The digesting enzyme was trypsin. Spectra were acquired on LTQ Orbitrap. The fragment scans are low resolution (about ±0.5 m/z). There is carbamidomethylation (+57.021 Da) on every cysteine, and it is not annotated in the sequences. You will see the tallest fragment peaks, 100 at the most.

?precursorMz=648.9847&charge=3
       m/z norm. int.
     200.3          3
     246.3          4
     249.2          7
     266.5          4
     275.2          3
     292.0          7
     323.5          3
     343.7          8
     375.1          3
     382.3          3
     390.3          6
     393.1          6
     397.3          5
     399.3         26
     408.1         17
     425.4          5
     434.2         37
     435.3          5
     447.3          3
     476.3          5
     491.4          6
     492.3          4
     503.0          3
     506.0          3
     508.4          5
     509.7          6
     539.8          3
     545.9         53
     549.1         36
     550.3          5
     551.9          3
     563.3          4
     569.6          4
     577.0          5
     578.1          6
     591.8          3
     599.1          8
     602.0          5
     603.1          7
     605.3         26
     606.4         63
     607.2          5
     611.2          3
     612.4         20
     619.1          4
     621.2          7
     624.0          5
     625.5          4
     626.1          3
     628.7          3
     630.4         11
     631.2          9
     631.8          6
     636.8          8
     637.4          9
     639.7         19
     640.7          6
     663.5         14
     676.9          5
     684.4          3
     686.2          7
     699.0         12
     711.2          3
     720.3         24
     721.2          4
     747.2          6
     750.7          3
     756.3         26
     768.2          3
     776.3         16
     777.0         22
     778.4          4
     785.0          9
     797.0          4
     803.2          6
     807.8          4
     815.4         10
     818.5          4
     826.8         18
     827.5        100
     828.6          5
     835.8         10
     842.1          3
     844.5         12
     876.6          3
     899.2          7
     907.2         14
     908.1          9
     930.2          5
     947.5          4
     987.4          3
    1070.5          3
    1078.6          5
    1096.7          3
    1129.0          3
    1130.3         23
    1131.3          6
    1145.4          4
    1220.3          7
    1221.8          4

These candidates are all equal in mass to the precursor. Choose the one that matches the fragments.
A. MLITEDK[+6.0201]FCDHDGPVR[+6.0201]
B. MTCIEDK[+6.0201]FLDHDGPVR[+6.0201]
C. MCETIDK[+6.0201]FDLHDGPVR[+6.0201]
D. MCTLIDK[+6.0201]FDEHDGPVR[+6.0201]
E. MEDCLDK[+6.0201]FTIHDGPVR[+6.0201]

D
Matched ions (b and y): 11 for A, 15 for B, 13 for C, 24 for D and 11 for E.

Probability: 99%
Annotated peaks:
292.0  b(2)
343.7  y(6)++
393.1  b(3)
408.1  y(7)++
434.2  y(4)
435.3  y(4) M+1
506.0  b(4)
545.9  y(14)-H2O+++
549.1  y(5)
550.3  y(5) M+1
605.3  y(15)+++
606.4  y(10)++
619.1  b(5)
630.4  b(10)++
663.5  y(11)++
686.2  y(6)
699.0  b(11)++
720.3  y(12)++
756.3  b(12)++
777.0  y(13)++
785.0  b(13)++
815.4  y(7)
827.5  y(14)++
907.2  y(15)++
1130.3  b(9)
1131.3  b(9) M+1